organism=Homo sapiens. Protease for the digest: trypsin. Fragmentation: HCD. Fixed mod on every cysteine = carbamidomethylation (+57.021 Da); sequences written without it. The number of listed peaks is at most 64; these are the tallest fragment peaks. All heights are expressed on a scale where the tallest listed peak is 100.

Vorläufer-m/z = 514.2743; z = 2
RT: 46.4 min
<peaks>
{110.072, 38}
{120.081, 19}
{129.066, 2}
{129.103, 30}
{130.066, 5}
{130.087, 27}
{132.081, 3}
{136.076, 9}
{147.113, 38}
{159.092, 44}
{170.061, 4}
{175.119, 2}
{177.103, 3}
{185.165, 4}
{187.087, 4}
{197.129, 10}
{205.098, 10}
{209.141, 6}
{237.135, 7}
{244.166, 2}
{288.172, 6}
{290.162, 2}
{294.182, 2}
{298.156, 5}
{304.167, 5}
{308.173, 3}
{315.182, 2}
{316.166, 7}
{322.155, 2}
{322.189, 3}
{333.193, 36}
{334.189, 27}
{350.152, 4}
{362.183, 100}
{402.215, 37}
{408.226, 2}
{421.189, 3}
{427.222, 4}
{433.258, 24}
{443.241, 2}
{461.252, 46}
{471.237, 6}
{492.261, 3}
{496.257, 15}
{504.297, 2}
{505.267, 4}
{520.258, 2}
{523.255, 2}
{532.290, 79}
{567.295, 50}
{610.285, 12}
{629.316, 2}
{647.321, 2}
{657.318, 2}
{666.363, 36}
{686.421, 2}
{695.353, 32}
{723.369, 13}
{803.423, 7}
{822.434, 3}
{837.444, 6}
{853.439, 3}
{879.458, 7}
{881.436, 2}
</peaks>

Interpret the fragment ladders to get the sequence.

At charge 2+, a precursor m/z of 514.2743 gives a neutral mass of 1026.534 Da.

Beginning at water plus a proton (19.018), read the y ions from the C-terminus:
y1 147.113: +128.095 = K
y2 333.193: +186.080 = W
y3 496.257: +163.064 = Y
y4 567.295: +71.038 = A
y5 666.363: +99.068 = V
y6 803.423: +137.060 = H
Remainder from the last y ion to MH+: 224.12 = a stretch that the mass alone does not identify

With a proton (1.007) as the starting point, the b ladder from the N-terminus reads:
b 362.183: +361.176 = a stretch that the mass alone does not identify
b 461.252: +99.069 = V
b 532.290: +71.038 = A
b 695.353: +163.063 = Y
b 881.436: +186.083 = W
Mass difference, last b ion to MH+ minus H2O: 128.09 = K

These steps get as far as [224.12 Da]HVAYWK, leaving the gaps open.

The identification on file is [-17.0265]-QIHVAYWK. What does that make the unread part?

[-17.0265]-QI accounts for the 224.12 gap (calc. 224.116).
The whole peptide comes to 1026.529 Da, against 1026.534 measured.

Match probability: 0.99
Marked peaks: 147.113 y1; 333.193 y2; 496.257 y3; 567.295 y4; 666.363 y5; 803.423 y6; 402.215 y6²⁺; 362.183 b3; 461.252 b4; 532.290 b5; 695.353 b6; 881.436 b7; 129.103 y1-H2O; 130.087 y1-NH3; 315.182 y2-H2O; 316.166 y2-NH3; 443.241 b4-H2O; 197.129 a2; 334.189 a3; 433.258 a4; 504.297 a5; 853.439 a7; 505.267 precursor-H2O²⁺; 209.141 internal HV-CO; 237.135 internal HV; 308.173 internal HVA; 322.155 internal YW-CO; 350.152 internal YW; 421.189 internal AYW; 471.237 internal HVAY; 520.258 internal VAYW; 110.072 imm H; 136.076 imm Y; 159.092 imm W